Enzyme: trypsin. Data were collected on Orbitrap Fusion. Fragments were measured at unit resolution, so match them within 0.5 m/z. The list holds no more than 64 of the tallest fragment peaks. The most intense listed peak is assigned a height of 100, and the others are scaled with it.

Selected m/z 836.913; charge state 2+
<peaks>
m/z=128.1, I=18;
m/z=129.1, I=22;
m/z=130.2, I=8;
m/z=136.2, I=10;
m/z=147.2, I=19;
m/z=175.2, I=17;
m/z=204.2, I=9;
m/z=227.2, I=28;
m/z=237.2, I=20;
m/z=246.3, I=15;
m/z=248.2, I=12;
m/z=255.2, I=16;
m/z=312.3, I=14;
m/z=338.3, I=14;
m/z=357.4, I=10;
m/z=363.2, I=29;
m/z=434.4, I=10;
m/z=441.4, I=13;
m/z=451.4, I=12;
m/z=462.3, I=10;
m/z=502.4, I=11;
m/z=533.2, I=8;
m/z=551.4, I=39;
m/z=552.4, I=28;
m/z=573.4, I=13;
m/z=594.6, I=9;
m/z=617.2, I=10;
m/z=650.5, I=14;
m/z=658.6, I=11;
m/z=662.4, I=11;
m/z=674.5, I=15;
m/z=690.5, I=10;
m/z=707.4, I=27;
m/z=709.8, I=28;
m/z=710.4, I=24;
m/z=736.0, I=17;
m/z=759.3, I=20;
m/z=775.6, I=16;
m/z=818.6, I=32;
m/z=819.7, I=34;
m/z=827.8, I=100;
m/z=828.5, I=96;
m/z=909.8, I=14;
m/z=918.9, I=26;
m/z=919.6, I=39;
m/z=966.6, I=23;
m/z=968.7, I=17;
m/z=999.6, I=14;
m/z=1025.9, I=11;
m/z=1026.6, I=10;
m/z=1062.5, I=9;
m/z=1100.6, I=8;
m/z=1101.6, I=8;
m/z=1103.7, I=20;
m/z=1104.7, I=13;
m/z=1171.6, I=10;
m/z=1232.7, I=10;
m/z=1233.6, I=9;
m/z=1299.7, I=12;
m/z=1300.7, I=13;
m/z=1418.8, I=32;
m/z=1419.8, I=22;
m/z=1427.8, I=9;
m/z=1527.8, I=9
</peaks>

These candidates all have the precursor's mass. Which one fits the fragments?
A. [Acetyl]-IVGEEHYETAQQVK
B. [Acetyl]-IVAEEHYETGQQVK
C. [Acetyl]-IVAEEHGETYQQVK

A

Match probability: 0.85
Peak assignments: 827.8 (precursor-18^2) | 1418.8 (y12) | 227.2 (a2) | 707.4 (b6) | 966.6 (y8) | 1419.8 (y12 M+1) | 129.1 (y1-18) | 1103.7 (y9) | 237.2 (b2-18) | 147.2 (y1) | 128.1 (a1) | 255.2 (b2) | 246.3 (y2) | 674.5 (y6) | 312.3 (b3) | 650.5 (b11^2) | 999.6 (b8) | 441.4 (b4) | 573.4 (y5) | 1104.7 (y9 M+1) | 1299.7 (b11) | 502.4 (y4) | 357.4 (y3-17) | 1232.7 (y10) | 1171.6 (b10) | 136.2 (imm Y) | 1233.6 (y10 M+1) | 1427.8 (b12) | 1100.6 (b9)